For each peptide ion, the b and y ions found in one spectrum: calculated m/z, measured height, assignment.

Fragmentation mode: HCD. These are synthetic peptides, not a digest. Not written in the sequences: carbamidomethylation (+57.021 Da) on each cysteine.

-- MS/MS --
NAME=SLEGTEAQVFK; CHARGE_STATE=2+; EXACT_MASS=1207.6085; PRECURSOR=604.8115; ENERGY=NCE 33
m/z|相対強度|帰属
147.113|20|y1
201.123|81|b2
294.181|37|y2
330.166|6|b3
387.187|2|b4
393.250|28|y3
411.721|2|y7(2+)
521.308|16|y4
592.345|36|y5
617.278|4|b6
721.388|25|y6
822.436|18|y7
879.457|90|y8
1008.500|100|y9

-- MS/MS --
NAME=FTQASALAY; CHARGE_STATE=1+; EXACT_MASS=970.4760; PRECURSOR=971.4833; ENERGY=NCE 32
m/z|相対強度|帰属
182.081|12|y1
249.123|47|b2
253.118|26|y2
377.182|100|b3
448.219|88|b4
535.251|22|b5
606.288|56|b6
719.372|18|b7
790.409|7|b8

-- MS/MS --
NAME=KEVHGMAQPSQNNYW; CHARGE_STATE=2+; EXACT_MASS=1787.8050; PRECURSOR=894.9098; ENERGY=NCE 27
m/z|相対強度|帰属
205.097|7|y1
258.145|2|b2
357.213|8|b3
368.160|20|y2
482.203|2|y3
494.272|22|b4
551.294|4|b5
596.246|3|y4
597.290|4|b11(2+)
654.312|12|b12(2+)
682.334|15|b6
711.333|47|b13(2+)
724.305|2|y5
753.371|22|b7
792.865|82|b14(2+)
811.337|1|y6
830.862|2|y14(2+)
881.430|100|b8
908.390|49|y7
978.483|4|b9
1036.448|4|y8
1065.515|7|b10
1107.485|2|y9
1193.573|10|b11
1295.547|2|y11
1307.616|5|b12
1421.659|2|b13
1432.606|1|y12

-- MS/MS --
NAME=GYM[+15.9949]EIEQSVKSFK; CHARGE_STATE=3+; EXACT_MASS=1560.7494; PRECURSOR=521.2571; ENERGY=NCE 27
m/z|相対強度|帰属
147.113|3|y1
221.092|14|b2
294.181|2|y2
348.208|2|y6(2+)
368.127|7|b3
381.213|5|y3
412.237|3|y7(2+)
476.759|9|y8(2+)
497.170|2|b4
509.308|4|y4
533.301|16|y9(2+)
597.822|39|y10(2+)
610.254|2|b5
671.340|100|y11(2+)
695.409|6|y6
823.467|5|y7
952.510|10|y8
1065.594|3|y9

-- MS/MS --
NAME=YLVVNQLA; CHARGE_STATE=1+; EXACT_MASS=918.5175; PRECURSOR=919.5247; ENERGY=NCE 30
m/z|相対強度|帰属
277.155|100|b2
331.198|13|y3
376.223|73|b3
445.241|14|y4
475.292|11|b4
544.309|8|y5
589.334|13|b5
717.393|15|b6
830.477|5|b7